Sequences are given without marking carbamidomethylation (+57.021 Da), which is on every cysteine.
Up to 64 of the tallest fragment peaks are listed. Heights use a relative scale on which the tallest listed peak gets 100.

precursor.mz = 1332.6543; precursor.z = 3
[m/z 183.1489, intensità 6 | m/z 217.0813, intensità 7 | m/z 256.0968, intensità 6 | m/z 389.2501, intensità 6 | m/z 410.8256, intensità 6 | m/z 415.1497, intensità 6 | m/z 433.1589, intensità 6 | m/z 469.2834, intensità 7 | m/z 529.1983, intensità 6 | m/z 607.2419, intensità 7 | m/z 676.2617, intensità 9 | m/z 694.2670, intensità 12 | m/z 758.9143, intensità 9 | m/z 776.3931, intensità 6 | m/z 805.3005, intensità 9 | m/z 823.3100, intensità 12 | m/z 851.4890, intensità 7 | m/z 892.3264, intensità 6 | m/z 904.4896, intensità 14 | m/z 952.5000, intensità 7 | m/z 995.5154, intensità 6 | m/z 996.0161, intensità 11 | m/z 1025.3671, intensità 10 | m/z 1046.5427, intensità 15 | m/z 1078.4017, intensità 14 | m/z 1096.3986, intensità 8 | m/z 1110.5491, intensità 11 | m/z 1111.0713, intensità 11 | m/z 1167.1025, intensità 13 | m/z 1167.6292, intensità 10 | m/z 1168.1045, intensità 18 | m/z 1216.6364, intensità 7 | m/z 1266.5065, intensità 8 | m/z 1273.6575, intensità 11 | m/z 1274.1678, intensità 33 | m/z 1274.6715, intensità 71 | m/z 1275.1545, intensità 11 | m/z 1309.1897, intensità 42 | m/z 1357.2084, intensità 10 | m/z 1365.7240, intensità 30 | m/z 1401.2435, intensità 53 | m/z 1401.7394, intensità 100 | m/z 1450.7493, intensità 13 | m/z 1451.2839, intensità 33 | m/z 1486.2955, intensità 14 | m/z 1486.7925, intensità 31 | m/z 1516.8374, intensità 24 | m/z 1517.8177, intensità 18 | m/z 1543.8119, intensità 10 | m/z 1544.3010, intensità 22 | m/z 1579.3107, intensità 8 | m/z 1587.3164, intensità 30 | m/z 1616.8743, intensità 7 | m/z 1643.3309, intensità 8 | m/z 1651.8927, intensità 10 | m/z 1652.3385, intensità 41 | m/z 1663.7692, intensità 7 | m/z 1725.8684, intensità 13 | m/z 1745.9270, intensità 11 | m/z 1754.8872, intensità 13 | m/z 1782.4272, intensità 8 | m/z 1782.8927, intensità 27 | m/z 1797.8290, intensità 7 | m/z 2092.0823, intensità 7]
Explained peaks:
- 1401.7394: y26^2+ 13C
- 1274.6715: y10
- 1401.2435: y26^2+
- 1309.1897: y24^2+
- 1274.1678: y23^2+ 13C
- 1486.7925: y28^2+ 13C
- 1365.7240: y25^2+
- 1587.3164: y30^2+
- 1516.8374: y13
- 1544.3010: y29^2+ 13C
- 1486.2955: y28^2+
- 1078.4017: b11-H2O
- 1450.7493: y27^2+
- 1167.1025: y21^2+
- 694.2670: b7
- 823.3100: b8
- 1273.6575: y23^2+
- 1110.5491: y20^2+
- 996.0161: y18^2+ 13C
- 1543.8119: y29^2+
- 1025.3671: b10
- 1357.2084: y25-NH3^2+
- 805.3005: b8-H2O
- 676.2617: b7-H2O
- 758.9143: y13^2+
- 1096.3986: b11
- 1643.3309: y31-NH3^2+
- 1782.4272: y34^2+
- 1266.5065: b13
- 1216.6364: y22^2+
- 851.4890: y7
- 217.0813: b2
- 1663.7692: b17
- 389.2501: y3
- 892.3264: b9-H2O
- 995.5154: y18^2+
- 529.1983: b6-H2O
- 415.1497: b4-H2O
- 433.1589: b4
Proposed peptides:
- TDSEGGFESDAVAIANVLETSSAEVGGKPYYYLSVLTR [confident, 99%]
Elemental formula: C176H271N43O63; Precursor neutral mass: 3994.941 Da; Stretches of unproven order: T1-D2, S3-E4, G5-F7, E19-T20, S21-V25, G26-K28, P29-Y31, Y32-V35, L36-R38

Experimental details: Sample: Nicotiana benthamiana. Recorded for this sample: material: leaf; treatment: biotin labelling; time: 2 h; extract: streptavidin enrichment of biotinylated proteins. Proteins were subjected to digestion with trypsin. The instrument in this experiment was Q Exactive; ions were fragmented by HCD.